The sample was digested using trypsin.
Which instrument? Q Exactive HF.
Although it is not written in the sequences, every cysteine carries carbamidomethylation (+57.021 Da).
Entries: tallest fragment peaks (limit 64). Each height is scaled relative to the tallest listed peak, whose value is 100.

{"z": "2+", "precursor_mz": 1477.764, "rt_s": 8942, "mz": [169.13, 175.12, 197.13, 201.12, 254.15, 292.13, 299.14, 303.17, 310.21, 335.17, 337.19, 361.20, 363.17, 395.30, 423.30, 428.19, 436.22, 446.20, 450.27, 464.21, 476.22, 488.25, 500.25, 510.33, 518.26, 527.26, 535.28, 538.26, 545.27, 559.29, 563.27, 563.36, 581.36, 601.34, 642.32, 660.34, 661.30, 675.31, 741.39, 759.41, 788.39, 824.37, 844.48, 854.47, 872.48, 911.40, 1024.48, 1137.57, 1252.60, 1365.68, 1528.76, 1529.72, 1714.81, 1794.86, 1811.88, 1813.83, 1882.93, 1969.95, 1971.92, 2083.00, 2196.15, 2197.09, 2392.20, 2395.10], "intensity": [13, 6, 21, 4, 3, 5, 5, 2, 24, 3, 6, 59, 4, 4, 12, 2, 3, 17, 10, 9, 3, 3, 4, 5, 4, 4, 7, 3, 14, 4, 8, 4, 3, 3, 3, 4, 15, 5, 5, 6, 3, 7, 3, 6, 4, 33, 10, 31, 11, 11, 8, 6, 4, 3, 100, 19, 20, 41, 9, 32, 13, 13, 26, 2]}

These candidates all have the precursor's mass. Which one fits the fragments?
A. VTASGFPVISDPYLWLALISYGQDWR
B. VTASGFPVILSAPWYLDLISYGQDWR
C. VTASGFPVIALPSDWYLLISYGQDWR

(B)
How many b and y ions match? 16 for A, 23 for B and 17 for C.

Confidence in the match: 99%
Assigned peaks:
- internal-PV-CO, 169.13
- y1, 175.12
- internal-PV, 197.13
- b2, 201.12
- b3-H2O, 254.15
- internal-SGF, 292.13
- internal-PVI, 310.21
- y2, 361.20
- internal-ASGF, 363.17
- internal-PVIL, 423.30
- y3, 476.22
- internal-PVILS, 510.33
- b6-H2O, 545.27
- b6, 563.27
- internal-PVILSA, 581.36
- b7-H2O, 642.32
- b7, 660.34
- y5, 661.30
- internal-PWYLD, 675.31
- b8-H2O, 741.39
- b8, 759.41
- y6, 824.37
- b9-H2O, 854.47
- b9, 872.48
- y7, 911.40
- y8, 1024.48
- y9, 1137.57
- y10, 1252.60
- y11, 1365.68
- y12, 1528.76
- y13, 1714.81
- y14-NH3, 1794.86
- y14, 1811.88
- y15, 1882.93
- y16, 1969.95
- y17, 2083.00
- y18, 2196.15
- y20, 2392.20